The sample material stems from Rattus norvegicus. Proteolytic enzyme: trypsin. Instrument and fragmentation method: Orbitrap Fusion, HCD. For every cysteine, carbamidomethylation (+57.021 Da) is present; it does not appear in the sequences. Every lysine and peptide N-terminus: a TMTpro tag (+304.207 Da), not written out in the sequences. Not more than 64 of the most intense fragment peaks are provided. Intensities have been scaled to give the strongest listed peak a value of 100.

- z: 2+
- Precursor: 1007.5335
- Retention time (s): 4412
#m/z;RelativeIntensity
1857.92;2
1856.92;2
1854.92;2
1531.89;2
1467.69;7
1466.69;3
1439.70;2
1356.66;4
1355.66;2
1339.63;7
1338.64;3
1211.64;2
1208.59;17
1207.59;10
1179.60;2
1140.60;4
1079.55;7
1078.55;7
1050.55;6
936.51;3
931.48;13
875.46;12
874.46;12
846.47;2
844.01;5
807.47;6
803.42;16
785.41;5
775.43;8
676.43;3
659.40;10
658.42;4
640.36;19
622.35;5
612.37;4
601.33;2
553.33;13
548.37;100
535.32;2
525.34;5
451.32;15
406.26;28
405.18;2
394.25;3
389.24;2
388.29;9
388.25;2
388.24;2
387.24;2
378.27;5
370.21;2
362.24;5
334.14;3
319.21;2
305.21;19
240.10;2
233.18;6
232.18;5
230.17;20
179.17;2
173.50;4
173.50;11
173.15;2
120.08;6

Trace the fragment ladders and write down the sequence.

The precursor, m/z 1007.5335 with charge state 2+, has neutral mass 2013.052 Da.

y series | from C-terminus | start H2O + H+ (19.018):
y1 451.32: +432.30 = K(+304.21)
y2 548.37: +97.05 = P
y3 676.43: +128.06 = Q
y4 807.47: +131.04 = M
y5 936.51: +129.04 = E
y7 1140.60: +204.09 = a gap that could be F + G
y8 1211.64: +71.04 = A
Gap from the last y ion to MH+: 802.42 = an unassigned stretch

b ladder, read from the N-terminal end, beginning with a proton (1.007):
b1 406.26: +405.25 = T with the terminal +304.21
b2 553.33: +147.07 = F
b3 640.36: +87.03 = S
b4 803.42: +163.06 = Y
b5 874.46: +71.04 = A
b6 931.48: +57.02 = G
b7 1078.55: +147.07 = F
b8 1207.59: +129.04 = E
b9 1338.64: +131.05 = M
b10 1466.69: +128.05 = Q
Taking water and the last b ion from MH+ leaves 529.36 = a gap that could be K(+304.21) + P

Calculated mass 2013.053 Da; matched peptide TFSYAGFEMQPK.

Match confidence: 99%
Peaks accounted for: 451.32 y1 | 548.37 y2 | 676.43 y3 | 807.47 y4 | 936.51 y5 | 1140.60 y7 | 1211.64 y8 | 406.26 b1 | 553.33 b2 | 640.36 b3 | 803.42 b4 | 874.46 b5 | 931.48 b6 | 1078.55 b7 | 1207.59 b8 | 1338.64 b9 | 1466.69 b10 | 658.42 y3-H2O | 659.40 y3-NH3 | 535.32 b2-H2O | 622.35 b3-H2O | 785.41 b4-H2O | 378.27 a1 | 525.34 a2 | 612.37 a3 | 775.43 a4 | 846.47 a5 | 1050.55 a7 | 1179.60 a8 | 334.14 int. GFE | 405.18 int. AGFE | 120.08 Imm-F | 305.21 intact tag | 875.46 b5 13C | 1079.55 b7 13C